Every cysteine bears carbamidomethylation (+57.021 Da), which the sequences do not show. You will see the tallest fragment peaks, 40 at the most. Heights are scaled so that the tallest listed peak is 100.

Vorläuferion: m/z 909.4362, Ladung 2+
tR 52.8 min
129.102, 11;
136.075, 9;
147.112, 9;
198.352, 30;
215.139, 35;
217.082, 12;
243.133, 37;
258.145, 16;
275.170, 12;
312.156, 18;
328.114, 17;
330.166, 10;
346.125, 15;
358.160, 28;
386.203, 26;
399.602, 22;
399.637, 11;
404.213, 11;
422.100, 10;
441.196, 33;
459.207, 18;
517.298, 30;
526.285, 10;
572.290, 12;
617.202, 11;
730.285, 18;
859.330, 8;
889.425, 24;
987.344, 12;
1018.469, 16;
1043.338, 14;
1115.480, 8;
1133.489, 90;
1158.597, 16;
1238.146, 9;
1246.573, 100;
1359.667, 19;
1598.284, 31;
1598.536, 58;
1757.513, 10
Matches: {"LEDTLLDEDQEIEQK": 0.99}
PTMs: none | Elemental formula: C76H124N18O33 | Monoisotopic mass: 1816.8578 Da | Order not fixed by the main ion series: L1-E2, D9-E11
Peak labels:
129.102, 11 (y1-H2O);
136.075, 9 (unknown);
147.112, 9 (y1);
198.352, 30 (unknown);
215.139, 35 (a2);
217.082, 12 (internal-DT);
243.133, 37 (b2);
258.145, 16 (y2-NH3);
275.170, 12 (y2);
312.156, 18 (unknown);
328.114, 17 (internal-EDT-H2O);
330.166, 10 (a3);
346.125, 15 (internal-EDT);
358.160, 28 (b3);
386.203, 26 (y3-H2O);
399.602, 22 (unknown);
399.637, 11 (unknown);
404.213, 11 (y3);
422.100, 10 (unknown);
441.196, 33 (b4-H2O);
459.207, 18 (b4);
517.298, 30 (y4);
526.285, 10 (unknown);
572.290, 12 (b5);
617.202, 11 (unknown);
730.285, 18 (unknown);
859.330, 8 (unknown);
889.425, 24 (y7);
987.344, 12 (unknown);
1018.469, 16 (y8);
1043.338, 14 (unknown);
1115.480, 8 (y9-H2O);
1133.489, 90 (y9);
1158.597, 16 (unknown);
1238.146, 9 (unknown);
1246.573, 100 (y10);
1359.667, 19 (y11);
1598.284, 31 (unknown);
1598.536, 58 (unknown);
1757.513, 10 (unknown)

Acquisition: The sample was obtained from Schistosoma mansoni. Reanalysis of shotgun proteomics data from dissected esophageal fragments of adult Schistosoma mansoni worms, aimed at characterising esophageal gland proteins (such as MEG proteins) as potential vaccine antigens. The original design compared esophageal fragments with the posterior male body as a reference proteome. Experimental condition: material: esophageal fragment of adult worm; time: adult, 45 days after mouse infection. Proteolysis: trypsin. Mass spectrometer: Q Exactive HF.